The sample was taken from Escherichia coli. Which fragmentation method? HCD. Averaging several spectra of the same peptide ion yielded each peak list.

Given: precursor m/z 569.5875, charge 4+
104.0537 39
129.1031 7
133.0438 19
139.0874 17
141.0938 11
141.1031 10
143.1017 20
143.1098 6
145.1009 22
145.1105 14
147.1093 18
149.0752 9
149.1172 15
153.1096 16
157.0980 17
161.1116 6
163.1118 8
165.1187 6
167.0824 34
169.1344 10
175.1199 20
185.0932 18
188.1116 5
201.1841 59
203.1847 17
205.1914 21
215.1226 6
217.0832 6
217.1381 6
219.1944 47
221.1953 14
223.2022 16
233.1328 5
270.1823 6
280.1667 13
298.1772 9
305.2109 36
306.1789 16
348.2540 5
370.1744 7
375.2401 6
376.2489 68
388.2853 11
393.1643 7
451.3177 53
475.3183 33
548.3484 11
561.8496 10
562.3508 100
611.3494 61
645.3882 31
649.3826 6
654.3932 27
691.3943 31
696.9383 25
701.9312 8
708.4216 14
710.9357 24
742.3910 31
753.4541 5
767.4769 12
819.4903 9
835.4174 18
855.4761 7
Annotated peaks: 451.3177 -> y1; 611.3494 -> y2; 306.1789 -> y2++; 742.3910 -> y3; 855.4761 -> y4; 376.2489 -> b1; 475.3183 -> b2; 691.3943 -> b4; 562.3508 -> b5++; 654.3932 -> b7++; 710.9357 -> b8++; 767.4769 -> b9++; 645.3882 -> b7-H2O++; 701.9312 -> b8-H2O++; 348.2540 -> a1; 157.0980 -> int PS-CO; 167.0824 -> int PS-H2O; 185.0932 -> int PS; 217.0832 -> int TD; 280.1667 -> int PSL-H2O; 298.1772 -> int PSL; 649.3826 -> int TDK(+304.21); 104.0537 -> immonium M; 133.0438 -> immonium C(cam); 305.2109 -> intact tag
Proposed sequence: (+304.21)-AVTDK(+304.21)PSLLMC(+57.02)K(+304.21) (almost certain, 99%)
Chemical formula: C79[13C]21H175N24[15N]3O27S2
Calculated monoisotopic mass: 2274.3208 Da
Bonds covered: 9 of 11
From protein: Transketolase 1 (tktA, P27302)
Order taken from the database: T3-D4, P6-S7